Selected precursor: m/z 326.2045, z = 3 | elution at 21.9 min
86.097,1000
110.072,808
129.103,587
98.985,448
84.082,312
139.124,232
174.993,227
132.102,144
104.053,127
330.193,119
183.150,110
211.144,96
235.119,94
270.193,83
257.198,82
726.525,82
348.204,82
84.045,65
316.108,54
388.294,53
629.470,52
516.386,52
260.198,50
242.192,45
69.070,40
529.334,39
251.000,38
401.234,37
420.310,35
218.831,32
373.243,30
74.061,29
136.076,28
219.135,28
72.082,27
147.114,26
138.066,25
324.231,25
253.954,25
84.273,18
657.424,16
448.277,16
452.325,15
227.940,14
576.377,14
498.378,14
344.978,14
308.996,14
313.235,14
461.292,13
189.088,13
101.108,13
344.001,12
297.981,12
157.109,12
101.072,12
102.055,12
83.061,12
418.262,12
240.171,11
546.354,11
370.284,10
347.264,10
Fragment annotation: T immonium = 74.061; K-NH3 immonium = 84.082; L/I immonium = 86.097; K immonium = 101.108; M immonium = 104.053; y(1) = 132.102; y(2) = 219.135; b(2) = 270.193; a(3) = 373.243; b(3) = 401.234; y(4) = 448.277; b(4) = 529.334; y(5) = 576.377; b(5) = 657.424
Assignment: RIMKKTSL
Conf.: 99%
Lower-ranked matches: none
Molecular formula: C42H81N13O11S
Theoretical neutral mass: 975.5899 Da
Precursor error: +1.8 ppm
Matched intensity: 33%
Backbone bonds with an ion: 6 of 7
Measured neutral mass: 975.592 Da
Stretches of unproven order: R1-I2

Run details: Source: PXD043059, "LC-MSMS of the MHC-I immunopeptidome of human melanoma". Biological source: Homo sapiens. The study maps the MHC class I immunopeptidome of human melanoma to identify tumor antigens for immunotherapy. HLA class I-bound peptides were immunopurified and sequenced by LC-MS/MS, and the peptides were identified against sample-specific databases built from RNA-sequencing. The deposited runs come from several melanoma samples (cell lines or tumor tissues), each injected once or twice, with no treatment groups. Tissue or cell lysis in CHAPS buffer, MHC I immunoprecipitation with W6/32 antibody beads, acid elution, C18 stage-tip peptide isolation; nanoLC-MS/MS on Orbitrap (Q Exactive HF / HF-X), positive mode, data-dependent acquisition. Sample conditions: extract: MHC class I immunoprecipitated peptides. The workflow contained no protease digestion step.